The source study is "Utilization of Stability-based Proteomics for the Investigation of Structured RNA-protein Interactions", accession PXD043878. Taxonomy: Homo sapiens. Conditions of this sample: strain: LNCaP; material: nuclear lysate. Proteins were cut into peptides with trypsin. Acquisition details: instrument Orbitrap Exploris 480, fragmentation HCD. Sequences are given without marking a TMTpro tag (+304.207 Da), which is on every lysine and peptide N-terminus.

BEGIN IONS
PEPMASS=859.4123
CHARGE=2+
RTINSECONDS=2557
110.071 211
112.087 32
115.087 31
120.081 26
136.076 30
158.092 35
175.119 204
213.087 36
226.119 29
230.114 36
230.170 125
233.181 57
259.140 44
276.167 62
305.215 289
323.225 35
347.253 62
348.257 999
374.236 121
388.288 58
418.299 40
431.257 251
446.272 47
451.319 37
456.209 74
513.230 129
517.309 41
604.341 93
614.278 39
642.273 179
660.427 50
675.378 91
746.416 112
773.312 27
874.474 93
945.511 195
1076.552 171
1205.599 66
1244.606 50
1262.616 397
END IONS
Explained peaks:
| m/z | ion |
|---|---|
| 175.119 | y1 +R |
| 276.167 | y2 +T |
| 446.272 | y4 +AV |
| 517.309 | y5 +A |
| 604.341 | y6 +S |
| 675.378 | y7 +A |
| 746.416 | y8 +A |
| 874.474 | y9 +Q |
| 945.511 | y10 +A |
| 1076.552 | y11 +M |
| 1205.599 | y12 +E |
| 1262.616 | y13 +G |
| 456.209 | b1 +C(triox) |
| 513.230 | b2 +G |
| 642.273 | b3 +E |
| 773.312 | b4 +M |
| 158.092 | y1-NH3 |
| 259.140 | y2-NH3 |
| 1244.606 | y13-H2O |
| 614.278 | a3 |
| 230.114 | internal-AAS |
| 112.087 | imm. R-NH3 |
| 305.215 | intact tag |
First choice: C(triox)GEMAQAASAAVTR (highly likely, 90%)
Modifications: trioxidation on C1
Molecular formula: C61[13C]7H117N19[15N]2O26S2
Monoisotopic mass: 1716.8096 Da
Precursor mass error: +0.3 ppm
Explained intensity: 53%
Backbone bonds with an ion: 12 of 13
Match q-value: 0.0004
Residues whose order the peaks leave open: A11-V12